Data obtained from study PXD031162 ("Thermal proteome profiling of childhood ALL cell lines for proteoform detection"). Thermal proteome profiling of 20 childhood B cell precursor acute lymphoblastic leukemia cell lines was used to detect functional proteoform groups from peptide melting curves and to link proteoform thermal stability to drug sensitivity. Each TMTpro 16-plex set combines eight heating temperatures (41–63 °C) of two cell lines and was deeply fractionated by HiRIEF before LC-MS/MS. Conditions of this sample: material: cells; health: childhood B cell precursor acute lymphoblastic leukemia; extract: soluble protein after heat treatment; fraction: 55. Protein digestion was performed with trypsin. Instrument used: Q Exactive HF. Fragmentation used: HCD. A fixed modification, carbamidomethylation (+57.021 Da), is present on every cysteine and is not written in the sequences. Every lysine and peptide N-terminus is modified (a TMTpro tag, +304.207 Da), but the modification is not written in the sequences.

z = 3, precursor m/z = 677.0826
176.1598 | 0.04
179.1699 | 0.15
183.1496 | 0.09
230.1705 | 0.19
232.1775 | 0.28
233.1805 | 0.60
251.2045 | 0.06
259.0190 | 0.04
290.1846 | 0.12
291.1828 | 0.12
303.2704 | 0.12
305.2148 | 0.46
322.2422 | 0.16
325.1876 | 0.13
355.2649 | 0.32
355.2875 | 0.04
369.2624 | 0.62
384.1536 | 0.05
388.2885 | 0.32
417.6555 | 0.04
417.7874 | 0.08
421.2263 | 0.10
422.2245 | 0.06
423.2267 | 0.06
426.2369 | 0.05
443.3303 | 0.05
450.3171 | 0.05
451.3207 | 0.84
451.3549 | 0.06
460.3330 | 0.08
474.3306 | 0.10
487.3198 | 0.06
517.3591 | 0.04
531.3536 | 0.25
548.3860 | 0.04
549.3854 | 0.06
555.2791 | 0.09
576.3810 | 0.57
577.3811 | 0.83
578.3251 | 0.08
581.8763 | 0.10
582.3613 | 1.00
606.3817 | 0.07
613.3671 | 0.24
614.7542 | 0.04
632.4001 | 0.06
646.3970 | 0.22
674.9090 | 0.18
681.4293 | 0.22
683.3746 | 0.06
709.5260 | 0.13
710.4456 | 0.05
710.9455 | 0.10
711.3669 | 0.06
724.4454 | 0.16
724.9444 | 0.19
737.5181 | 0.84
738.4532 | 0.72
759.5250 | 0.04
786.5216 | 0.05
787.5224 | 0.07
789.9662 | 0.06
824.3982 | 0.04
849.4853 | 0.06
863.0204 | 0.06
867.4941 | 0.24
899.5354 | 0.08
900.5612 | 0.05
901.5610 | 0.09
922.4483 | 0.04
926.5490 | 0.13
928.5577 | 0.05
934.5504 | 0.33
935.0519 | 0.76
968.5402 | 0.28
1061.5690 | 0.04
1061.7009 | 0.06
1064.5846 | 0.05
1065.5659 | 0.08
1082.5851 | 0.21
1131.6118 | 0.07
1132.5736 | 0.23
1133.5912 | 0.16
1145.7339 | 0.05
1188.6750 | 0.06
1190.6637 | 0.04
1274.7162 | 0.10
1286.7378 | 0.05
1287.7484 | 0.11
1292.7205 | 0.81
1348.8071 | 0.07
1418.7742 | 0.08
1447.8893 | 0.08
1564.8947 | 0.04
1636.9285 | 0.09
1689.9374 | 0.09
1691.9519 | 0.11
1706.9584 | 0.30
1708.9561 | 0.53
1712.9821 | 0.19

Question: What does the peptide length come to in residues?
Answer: It has 10 residues.

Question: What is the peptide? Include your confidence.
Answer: KPLNTEGVMK - secure, 99%

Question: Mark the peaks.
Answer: 305.2148 [whole tag], 325.1876 [int(PLN)], 369.2624 [b1++], 417.7874 [b2++], 426.2369 [int(PLNT)], 451.3207 [y1], 474.3306 [b3++], 531.3536 [b4++], 555.2791 [int(PLNTE)], 581.8763 [b5++], 582.3613 [y2], 646.3970 [b6++], 674.9090 [b7++], 681.4293 [y3], 709.5260 [a1], 724.4454 [b8++], 724.9444 [b8++ isotope], 737.5181 [b1], 738.4532 [y4], 789.9662 [b9++], 849.4853 [y5-H2O], 867.4941 [y5], 968.5402 [y6], 1061.7009 [b4], 1064.5846 [y7-H2O], 1065.5659 [y7-NH3], 1082.5851 [y7], 1274.7162 [y9-H2O], 1292.7205 [y9], 1348.8071 [b7], 1447.8893 [b8]

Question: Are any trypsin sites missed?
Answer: None.

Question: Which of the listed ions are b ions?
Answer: b1, b2, b3, b4, b5, b6, b7, b8 and b9.